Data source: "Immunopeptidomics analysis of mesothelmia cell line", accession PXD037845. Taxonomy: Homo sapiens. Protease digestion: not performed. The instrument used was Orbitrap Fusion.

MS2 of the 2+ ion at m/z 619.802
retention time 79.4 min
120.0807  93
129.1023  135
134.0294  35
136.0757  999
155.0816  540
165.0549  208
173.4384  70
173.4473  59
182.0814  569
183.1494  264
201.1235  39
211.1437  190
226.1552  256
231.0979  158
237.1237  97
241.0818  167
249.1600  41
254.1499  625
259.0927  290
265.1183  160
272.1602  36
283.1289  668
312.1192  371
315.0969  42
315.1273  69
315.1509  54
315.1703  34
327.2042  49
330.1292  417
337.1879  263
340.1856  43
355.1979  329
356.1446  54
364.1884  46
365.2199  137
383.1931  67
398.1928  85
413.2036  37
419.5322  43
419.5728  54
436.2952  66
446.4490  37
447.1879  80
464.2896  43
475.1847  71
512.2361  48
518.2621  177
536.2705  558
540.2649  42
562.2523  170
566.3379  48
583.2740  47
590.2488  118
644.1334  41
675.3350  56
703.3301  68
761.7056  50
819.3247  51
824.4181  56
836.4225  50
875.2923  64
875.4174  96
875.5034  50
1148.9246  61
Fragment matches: imm. Y at 136.08, internal PG at 155.08, y1 at 182.08, internal PL-CO at 183.15, internal VT at 201.12, internal PL at 211.14, a2 at 231.10, b2-H2O at 241.08, internal PGV at 254.15, b2 at 259.09, y2-H2O at 265.12, y2 at 283.13, b3-H2O at 312.12, b3 at 330.13, internal PGVT at 355.20, y3-H2O at 364.19, internal PLPG at 365.22, internal PLPGV at 464.29, b4-H2O at 475.18, y5-H2O at 518.26, y5 at 536.27, a5 at 562.25, b5 at 590.25, a6 at 675.34, b6 at 703.33
Best hit: EEAYPLPGVTY
Reliability: 99%
Theoretical neutral mass: 1237.5867 Da
Matched intensity: 72%
Cleavages seen: 6 of 10
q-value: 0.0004
Species: Homo sapiens
Observed mass: 1237.589 Da